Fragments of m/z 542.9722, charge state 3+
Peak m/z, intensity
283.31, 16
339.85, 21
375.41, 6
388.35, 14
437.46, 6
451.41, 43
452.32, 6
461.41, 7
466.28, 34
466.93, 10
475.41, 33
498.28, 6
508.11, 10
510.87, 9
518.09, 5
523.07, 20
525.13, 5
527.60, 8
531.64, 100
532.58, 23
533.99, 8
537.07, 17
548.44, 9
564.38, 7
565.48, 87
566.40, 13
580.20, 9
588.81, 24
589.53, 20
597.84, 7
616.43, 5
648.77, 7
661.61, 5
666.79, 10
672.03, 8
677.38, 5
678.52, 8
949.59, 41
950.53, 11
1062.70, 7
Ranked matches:
  HPWIAGDTALNK(+304.21) (prob. 80%)
Precursor neutral mass: 1625.895 Da
What each peak is:
531.64  b10^2+
565.48  y2
451.41  y1
949.59  b9
466.28  b9-18^2+
475.41  b9^2+
588.81  b11^2+
339.85  y3^2+
523.07  b10-18^2+
537.07  precursor-18^3+
283.31  y2^2+
566.40  y2 13C
950.53  b9 13C
548.44  y2-17
678.52  y3
1062.70  b10
452.32  y1 13C
375.41  y4^2+

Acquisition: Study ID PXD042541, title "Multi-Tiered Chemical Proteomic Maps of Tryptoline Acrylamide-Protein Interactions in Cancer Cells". The material is from Homo sapiens. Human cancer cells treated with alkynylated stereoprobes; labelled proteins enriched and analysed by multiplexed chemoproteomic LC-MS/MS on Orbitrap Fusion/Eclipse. Sample details: strain: Ramos; material: cells. For digestion, trypsin was used. The fragments were produced by CID. MS2 resolution: low (0.5 m/z tolerance).